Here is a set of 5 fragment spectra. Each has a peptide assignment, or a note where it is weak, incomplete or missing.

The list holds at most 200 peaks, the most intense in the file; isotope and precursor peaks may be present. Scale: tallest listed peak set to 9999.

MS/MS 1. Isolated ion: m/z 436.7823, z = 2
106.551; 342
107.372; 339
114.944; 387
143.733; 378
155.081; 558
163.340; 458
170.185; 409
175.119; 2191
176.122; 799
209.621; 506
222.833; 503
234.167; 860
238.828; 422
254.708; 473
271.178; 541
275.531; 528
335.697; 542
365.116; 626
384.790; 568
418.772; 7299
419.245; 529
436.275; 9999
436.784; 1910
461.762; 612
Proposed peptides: not identified

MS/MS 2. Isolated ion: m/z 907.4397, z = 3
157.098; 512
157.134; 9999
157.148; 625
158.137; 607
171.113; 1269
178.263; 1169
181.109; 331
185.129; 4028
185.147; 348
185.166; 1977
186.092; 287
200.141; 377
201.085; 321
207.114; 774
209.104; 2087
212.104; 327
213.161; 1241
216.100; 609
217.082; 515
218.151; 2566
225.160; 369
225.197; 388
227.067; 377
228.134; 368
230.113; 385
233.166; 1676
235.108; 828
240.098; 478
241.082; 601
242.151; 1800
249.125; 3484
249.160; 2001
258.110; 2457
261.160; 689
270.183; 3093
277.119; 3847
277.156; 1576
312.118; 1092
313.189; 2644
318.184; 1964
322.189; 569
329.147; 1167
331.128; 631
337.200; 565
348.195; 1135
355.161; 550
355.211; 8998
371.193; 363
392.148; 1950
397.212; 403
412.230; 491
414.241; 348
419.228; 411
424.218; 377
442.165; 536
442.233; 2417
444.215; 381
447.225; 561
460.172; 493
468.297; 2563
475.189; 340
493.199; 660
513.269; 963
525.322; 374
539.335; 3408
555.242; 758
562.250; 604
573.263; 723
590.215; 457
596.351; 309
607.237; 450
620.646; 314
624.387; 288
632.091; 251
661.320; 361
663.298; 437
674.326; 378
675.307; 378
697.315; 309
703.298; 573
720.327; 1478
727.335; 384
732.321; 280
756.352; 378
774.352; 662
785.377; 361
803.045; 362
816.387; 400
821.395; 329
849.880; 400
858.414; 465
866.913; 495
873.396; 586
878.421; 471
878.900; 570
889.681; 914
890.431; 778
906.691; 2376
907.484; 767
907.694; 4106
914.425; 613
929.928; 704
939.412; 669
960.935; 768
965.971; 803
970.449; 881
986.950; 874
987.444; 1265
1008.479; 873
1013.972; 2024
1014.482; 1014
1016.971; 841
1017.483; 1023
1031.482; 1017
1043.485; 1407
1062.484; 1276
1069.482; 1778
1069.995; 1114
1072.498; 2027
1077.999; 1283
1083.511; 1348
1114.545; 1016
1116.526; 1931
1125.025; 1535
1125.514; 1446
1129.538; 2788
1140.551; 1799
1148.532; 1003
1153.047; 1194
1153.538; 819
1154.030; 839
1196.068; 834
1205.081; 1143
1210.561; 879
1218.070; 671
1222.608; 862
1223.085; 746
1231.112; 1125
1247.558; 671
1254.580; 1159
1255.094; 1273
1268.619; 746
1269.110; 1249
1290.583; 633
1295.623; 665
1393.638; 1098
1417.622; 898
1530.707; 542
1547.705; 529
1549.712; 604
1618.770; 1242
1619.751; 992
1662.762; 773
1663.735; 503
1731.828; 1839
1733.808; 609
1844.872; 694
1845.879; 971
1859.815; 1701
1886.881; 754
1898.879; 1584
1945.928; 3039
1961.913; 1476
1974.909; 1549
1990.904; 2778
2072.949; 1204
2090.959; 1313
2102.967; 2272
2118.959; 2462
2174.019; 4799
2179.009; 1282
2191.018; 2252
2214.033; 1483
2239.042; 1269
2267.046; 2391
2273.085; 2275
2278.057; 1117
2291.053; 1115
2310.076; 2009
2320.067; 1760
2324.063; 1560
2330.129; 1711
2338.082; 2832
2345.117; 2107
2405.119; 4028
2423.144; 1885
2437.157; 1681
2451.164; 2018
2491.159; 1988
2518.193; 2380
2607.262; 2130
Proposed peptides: not identified

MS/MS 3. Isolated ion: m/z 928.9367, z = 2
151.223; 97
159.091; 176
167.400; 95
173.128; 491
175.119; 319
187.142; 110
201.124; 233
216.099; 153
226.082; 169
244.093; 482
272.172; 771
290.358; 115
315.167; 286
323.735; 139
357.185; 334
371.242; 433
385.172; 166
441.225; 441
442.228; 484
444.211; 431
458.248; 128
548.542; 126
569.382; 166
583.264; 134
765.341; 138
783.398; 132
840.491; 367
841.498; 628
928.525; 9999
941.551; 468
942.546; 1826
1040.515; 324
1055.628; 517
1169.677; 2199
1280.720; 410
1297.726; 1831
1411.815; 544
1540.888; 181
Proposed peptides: unassigned

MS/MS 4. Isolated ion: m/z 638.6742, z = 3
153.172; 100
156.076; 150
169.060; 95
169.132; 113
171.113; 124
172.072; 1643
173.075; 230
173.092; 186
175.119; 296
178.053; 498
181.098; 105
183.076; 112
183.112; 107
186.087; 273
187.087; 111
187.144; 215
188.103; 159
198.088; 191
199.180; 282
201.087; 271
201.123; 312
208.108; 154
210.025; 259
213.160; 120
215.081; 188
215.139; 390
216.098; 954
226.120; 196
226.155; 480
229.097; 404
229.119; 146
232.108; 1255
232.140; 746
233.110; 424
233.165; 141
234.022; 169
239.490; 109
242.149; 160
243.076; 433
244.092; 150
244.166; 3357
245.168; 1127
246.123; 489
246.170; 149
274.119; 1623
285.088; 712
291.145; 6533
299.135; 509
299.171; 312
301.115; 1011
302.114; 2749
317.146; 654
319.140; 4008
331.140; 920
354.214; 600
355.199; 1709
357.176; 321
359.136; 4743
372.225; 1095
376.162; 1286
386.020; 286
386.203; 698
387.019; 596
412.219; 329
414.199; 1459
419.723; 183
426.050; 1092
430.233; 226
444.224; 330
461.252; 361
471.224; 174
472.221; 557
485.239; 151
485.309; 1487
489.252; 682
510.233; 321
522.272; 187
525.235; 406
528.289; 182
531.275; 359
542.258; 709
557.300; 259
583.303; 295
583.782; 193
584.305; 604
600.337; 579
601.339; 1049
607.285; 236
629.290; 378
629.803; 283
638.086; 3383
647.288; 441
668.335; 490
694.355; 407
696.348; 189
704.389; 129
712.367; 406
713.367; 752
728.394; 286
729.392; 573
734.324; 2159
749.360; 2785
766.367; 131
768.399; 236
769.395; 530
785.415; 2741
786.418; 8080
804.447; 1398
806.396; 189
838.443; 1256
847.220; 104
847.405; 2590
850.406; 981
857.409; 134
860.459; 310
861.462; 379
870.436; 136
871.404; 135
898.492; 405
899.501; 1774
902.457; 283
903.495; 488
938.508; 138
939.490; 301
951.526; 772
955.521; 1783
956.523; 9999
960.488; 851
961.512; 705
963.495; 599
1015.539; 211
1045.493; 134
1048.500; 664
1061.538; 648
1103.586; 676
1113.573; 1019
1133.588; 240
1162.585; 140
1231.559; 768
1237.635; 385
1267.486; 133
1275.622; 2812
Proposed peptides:
- AGAKPDQIGIITPYEGQR (0.65)
- something unlisted (0.35)
Interpreted peaks:
  175.119 y1
  419.723 b9²⁺
  472.221 y4-NH3
  522.272 b6-H2O
  668.335 b7
  704.389 b14-H2O²⁺
  749.360 y6
  769.395 b15-NH3²⁺
  838.443 b9
  850.406 y7
  951.526 b10
  963.495 y8
  1133.588 y10

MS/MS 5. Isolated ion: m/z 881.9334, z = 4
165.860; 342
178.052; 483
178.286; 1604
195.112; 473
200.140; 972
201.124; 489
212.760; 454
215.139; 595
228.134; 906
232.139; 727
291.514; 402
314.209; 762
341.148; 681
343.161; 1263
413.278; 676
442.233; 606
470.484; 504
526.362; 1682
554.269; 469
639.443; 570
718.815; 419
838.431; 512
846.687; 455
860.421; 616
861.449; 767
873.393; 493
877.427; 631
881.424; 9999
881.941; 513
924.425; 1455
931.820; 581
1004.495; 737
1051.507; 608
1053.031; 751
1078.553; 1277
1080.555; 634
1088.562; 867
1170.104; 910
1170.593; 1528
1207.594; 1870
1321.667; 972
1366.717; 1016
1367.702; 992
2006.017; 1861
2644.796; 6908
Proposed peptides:
- SNGTNTSAPQDIYAVNGIAFHPVHGTLATVGSDGR (0.60)
- something unlisted (0.40)
Interpreted peaks:
  232.139 y2
  341.148 int PQD
  861.449 y17²⁺
  877.427 precursor-H2O⁴⁺
  881.941 precursor⁴⁺
  1053.031 y21²⁺
  1088.562 y22²⁺
  1170.104 y23²⁺
  1170.593 y12
  1366.717 y14
  2006.017 y20

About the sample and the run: The sample comes from Mus musculus. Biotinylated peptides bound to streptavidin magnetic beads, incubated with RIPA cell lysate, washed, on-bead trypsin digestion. Digestion was done with trypsin. The mass spectrometer used for acquisition was Orbitrap Fusion Lumos. The software merged each recognised isotope cluster into one peak at charge 1.